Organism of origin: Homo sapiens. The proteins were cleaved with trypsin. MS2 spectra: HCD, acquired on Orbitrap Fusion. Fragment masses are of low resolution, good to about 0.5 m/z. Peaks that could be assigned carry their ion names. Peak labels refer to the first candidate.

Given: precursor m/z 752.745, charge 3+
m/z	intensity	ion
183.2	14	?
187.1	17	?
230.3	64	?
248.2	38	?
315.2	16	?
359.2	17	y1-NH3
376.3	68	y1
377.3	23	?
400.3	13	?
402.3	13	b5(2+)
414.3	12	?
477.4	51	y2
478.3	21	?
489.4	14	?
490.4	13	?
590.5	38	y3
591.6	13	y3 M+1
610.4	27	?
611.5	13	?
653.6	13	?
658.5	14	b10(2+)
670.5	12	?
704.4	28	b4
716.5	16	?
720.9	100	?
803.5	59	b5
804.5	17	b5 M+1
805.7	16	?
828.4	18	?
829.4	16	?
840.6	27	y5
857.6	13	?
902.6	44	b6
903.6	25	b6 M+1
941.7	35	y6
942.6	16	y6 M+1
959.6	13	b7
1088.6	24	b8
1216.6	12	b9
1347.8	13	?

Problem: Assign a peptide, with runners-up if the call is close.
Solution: (tmt)-M(ox)TPEVVGEQVTSYLTK(tmt)
Assignment confidence: 99%
Alternatives: -

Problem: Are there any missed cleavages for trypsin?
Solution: No missed sites.

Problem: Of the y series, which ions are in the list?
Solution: y1, y2, y3, y5 and y6.

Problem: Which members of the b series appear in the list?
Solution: b4, b5, b6, b7, b8, b9 and b10.